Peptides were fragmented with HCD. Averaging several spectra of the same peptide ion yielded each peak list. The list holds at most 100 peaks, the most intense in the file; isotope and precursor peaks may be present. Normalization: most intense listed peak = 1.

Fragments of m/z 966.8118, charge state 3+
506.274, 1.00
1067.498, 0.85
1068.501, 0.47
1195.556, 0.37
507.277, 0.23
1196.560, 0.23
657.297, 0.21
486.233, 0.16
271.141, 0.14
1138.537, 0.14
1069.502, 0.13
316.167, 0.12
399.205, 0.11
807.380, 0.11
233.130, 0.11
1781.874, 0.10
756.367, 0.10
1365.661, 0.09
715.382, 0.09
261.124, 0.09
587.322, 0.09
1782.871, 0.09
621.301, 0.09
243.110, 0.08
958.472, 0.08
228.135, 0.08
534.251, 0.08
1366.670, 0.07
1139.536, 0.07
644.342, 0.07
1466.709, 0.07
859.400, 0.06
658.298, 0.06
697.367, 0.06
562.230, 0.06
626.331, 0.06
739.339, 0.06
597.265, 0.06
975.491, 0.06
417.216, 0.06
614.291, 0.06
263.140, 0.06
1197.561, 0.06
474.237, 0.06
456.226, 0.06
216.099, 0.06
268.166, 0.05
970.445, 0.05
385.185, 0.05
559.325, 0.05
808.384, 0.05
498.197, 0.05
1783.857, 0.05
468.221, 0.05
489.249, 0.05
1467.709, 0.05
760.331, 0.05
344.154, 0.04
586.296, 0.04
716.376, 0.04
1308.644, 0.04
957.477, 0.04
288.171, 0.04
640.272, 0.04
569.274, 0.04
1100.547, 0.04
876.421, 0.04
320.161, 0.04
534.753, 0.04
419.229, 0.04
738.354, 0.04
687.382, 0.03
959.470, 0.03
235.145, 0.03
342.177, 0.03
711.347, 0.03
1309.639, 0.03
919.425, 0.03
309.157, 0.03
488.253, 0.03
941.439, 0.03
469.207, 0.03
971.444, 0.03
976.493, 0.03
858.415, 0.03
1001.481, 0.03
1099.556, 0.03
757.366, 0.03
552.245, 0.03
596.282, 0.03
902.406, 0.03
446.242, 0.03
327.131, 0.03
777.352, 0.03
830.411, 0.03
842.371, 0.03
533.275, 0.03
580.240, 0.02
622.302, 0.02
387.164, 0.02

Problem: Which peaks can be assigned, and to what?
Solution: 506.274 = y4; 1067.498 = y8; 1068.501 = y8 iso1; 1195.556 = y10; 507.277 = y4 iso1; 1196.560 = y10 iso1; 657.297 = b6; 486.233 = b4; 271.141 = b2; 1138.537 = y9; 1069.502 = y8 iso2; 316.167 = PAF internal; 807.380 = y6; 233.130 = PY-CO internal; 1781.874 = y16; 756.367 = b7; 1365.661 = y12; 261.124 = PY internal; 587.322 = PAFTGL internal; 1782.871 = y16 iso1; 621.301 = y5; 243.110 = QN internal; 228.135 = GLG internal; 534.251 = y8^2; 1366.670 = y12 iso1; 1139.536 = y9 iso1; 1466.709 = y13; 658.298 = b6 iso1; 562.230 = PYWD internal; 739.339 = b7-NH3; 417.216 = PAFT internal; 263.140 = VY internal; 1197.561 = y10 iso2; 474.237 = PAFTG internal; 216.099 = NT internal; 268.166 = VPA internal; 970.445 = y7; 385.185 = b3; 808.384 = y6 iso1; 1783.857 = y16 iso2; 468.221 = b4-H2O; 489.249 = y4-NH3; 1467.709 = y13 iso1; 344.154 = QNT internal; 1308.644 = y11; 640.272 = b6-NH3; 1100.547 = b10-NH3; 320.161 = GVY internal; 534.753 = y8^2 iso1; 419.229 = GVYV internal; 738.354 = b7-H2O; 235.145 = VY-CO internal; 1309.639 = y11 iso1; 919.425 = b8; 469.207 = b4-NH3; 971.444 = y7 iso1; 1001.481 = b9-NH3; 1099.556 = b10-H2O; 757.366 = b7 iso1; 902.406 = b8-NH3; 622.302 = y5 iso1; 387.164 = NTNG internal

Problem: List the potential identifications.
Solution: (carb)-VQNTNGVYVVPAFTGLGAPYWDPYAR (confidence 99%)

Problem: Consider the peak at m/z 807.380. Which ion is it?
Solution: The peak at m/z 807.380 is assigned to y6, which represents the last 6 residues (WDPYAR), charge 1+.

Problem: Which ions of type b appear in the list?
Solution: b2, b3, b4, b6, b7 and b8.